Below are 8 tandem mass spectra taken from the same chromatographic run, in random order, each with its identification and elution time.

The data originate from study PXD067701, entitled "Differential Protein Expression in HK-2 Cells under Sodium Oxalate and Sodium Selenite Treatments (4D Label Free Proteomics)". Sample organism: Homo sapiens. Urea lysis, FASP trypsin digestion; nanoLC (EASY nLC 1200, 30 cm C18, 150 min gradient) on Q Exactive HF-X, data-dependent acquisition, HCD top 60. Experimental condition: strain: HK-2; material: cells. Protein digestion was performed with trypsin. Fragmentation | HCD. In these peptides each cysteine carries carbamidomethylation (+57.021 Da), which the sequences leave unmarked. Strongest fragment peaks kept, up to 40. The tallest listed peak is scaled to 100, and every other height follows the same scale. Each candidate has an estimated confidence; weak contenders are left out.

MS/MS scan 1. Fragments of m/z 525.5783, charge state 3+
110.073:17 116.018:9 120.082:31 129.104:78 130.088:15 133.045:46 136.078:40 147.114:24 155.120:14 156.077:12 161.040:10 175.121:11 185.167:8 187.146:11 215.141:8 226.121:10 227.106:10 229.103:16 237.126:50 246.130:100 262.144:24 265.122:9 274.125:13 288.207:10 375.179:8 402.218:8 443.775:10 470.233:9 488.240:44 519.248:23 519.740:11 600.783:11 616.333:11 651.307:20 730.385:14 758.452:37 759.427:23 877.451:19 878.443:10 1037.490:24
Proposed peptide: CLTYCFNKPEDK
Match probability: 0.99
Next best: nothing close
Matched peaks:
imm. F	120.082
y1-H2O	129.104
y1-NH3	130.088
a1	133.045
imm. Y	136.078
y1	147.114
LT-CO internal	187.146
LT internal	215.141
PE internal	227.106
TY-CO internal	237.126
a2	246.130
y2	262.144
TY internal	265.122
b2	274.125
b3	375.179
y4-H2O	470.233
y4	488.240
y8++	519.248
y9++	600.783
y5	616.333
y10++	651.307
y6	730.385
y7	877.451
y8	1037.490
Retention time: 20.8 min

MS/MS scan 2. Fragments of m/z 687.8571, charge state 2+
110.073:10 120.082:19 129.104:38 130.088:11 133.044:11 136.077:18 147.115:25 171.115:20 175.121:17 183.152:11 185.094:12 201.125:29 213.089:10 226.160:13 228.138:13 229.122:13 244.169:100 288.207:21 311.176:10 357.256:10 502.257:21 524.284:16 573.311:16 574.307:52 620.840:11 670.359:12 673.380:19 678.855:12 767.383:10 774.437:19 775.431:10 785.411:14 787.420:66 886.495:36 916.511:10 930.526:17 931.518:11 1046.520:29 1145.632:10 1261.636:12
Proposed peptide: LGGTCVNVGCIPK
Match probability: 0.99
Next best: nothing close
Matched peaks:
y1-H2O	129.104
y1-NH3	130.088
imm. C(cam)	133.044
y1	147.115
b2	171.115
y2-H2O	226.160
b3	228.138
y2	244.169
b4-H2O	311.176
y3	357.256
y5	574.307
y6	673.380
precursor-H2O++	678.855
y7	787.420
y8	886.495
y9	1046.520
Retention time: 31.7 min

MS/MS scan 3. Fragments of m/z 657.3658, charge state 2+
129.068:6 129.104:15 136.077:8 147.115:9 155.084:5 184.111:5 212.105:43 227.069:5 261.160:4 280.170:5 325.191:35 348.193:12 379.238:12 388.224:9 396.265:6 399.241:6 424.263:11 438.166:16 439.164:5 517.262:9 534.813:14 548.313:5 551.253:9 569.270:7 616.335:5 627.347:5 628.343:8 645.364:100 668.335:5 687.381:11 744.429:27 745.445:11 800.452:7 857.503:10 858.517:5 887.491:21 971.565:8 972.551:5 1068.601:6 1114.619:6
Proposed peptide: AGAGGLSIAVEGPSK
Match probability: 0.99
Next best: nothing close
Matched peaks:
b2	129.068
y1-H2O	129.104
y1	147.115
y4	388.224
y5	517.262
y6	616.335
b8	627.347
y7	687.381
y8	800.452
y9	887.491
y12	1114.619
Retention time: 32.6 min

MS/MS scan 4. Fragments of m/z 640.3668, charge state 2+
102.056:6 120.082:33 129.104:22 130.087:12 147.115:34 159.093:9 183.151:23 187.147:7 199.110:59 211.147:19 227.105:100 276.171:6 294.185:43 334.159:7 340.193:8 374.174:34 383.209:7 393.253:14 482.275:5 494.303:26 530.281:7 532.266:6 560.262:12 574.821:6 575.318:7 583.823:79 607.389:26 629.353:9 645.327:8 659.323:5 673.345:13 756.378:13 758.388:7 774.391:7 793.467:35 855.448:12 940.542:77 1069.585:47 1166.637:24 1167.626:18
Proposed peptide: IPEFWLTVFK
Match probability: 0.99
Next best: nothing close
Matched peaks:
imm. E	102.056
imm. F	120.082
y1-H2O	129.104
y1-NH3	130.087
y1	147.115
imm. W	159.093
a2	183.151
PE-CO internal	199.110
b2	211.147
PE internal	227.105
y2	294.185
FW internal	334.159
b3	340.193
PEF internal	374.174
y3	393.253
y4	494.303
y9-H2O++	574.821
y9-H2O++ iso1	575.318
y9++	583.823
y5	607.389
b5	673.345
PEFWLT internal	774.391
y6	793.467
y7	940.542
y8	1069.585
y9	1166.637
Retention time: 139.4 min

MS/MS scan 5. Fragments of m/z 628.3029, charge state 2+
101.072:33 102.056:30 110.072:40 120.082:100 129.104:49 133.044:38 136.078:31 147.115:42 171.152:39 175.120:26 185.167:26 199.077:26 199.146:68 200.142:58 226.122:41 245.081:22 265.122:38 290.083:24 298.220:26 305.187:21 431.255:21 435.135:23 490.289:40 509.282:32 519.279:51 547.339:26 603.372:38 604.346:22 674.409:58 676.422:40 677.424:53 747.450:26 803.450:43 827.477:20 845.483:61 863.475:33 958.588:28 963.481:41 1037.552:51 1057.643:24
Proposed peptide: EYCEALAMLR
Match probability: 0.99
Next best: nothing close
Matched peaks:
a1	102.056
imm. C(cam)	133.044
imm. Y	136.078
y1	175.120
a2	265.122
b3-H2O	435.135
y4	490.289
y5	603.372
y6	674.409
y7	803.450
y8	963.481
Retention time: 58.4 min

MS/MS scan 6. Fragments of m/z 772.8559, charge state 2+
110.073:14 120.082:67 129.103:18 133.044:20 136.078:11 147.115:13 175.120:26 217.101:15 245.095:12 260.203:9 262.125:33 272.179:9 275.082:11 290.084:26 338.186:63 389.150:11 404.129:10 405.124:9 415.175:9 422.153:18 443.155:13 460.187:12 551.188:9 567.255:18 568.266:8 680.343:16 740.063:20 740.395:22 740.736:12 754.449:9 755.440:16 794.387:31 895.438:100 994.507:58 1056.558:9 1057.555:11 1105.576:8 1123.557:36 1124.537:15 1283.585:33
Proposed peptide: FNCEVTNLNDYR
Match probability: 0.99
Next best: nothing close
Matched peaks:
imm. F	120.082
imm. C(cam)	133.044
imm. Y	136.078
y1	175.120
b2-NH3	245.095
NC internal	275.082
CE internal	290.084
y2	338.186
CEV internal	389.150
NCE internal	404.129
b3-NH3	405.124
b3	422.153
y4	567.255
y5	680.343
y6	794.387
y7	895.438
y8	994.507
y9	1123.557
y10	1283.585
Retention time: 30.1 min

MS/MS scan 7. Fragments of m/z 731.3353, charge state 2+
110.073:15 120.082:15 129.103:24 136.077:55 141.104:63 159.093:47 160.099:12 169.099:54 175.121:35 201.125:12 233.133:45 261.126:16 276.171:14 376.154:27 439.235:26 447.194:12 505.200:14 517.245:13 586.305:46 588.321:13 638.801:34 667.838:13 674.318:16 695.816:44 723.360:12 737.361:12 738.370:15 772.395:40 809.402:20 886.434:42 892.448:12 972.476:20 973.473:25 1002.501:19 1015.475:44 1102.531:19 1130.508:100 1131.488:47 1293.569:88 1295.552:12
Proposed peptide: APYDENWFYTR
Match probability: 0.99
Next best: nothing close
Matched peaks:
imm. F	120.082
imm. Y	136.077
a2	141.104
imm. W	159.093
b2	169.099
y1	175.121
PY-CO internal	233.133
PY internal	261.126
y2	276.171
PYD internal	376.154
y3	439.235
b4	447.194
PYDE internal	505.200
y4	586.305
y10++	695.816
y5	772.395
y6	886.434
y7	1015.475
y8	1130.508
y9	1293.569
Retention time: 56.4 min

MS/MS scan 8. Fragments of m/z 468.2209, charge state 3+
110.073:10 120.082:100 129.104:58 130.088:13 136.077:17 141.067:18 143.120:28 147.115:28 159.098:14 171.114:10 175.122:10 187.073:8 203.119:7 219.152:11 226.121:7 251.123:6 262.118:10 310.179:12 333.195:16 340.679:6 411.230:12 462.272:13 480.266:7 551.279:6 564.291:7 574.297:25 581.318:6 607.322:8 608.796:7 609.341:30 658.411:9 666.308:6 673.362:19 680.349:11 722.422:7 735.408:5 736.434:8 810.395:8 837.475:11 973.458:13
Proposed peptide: ADDKYNDTFWK
Match probability: 0.99
Next best: nothing close
Matched peaks:
imm. F	120.082
y1-H2O	129.104
y1-NH3	130.088
imm. Y	136.077
y1	147.115
b2	187.073
y2	333.195
y3	480.266
y8++	551.279
y4-NH3	564.291
y4	581.318
y9++	608.796
y10++	666.308
y6	810.395
y7	973.458
Retention time: 24.3 min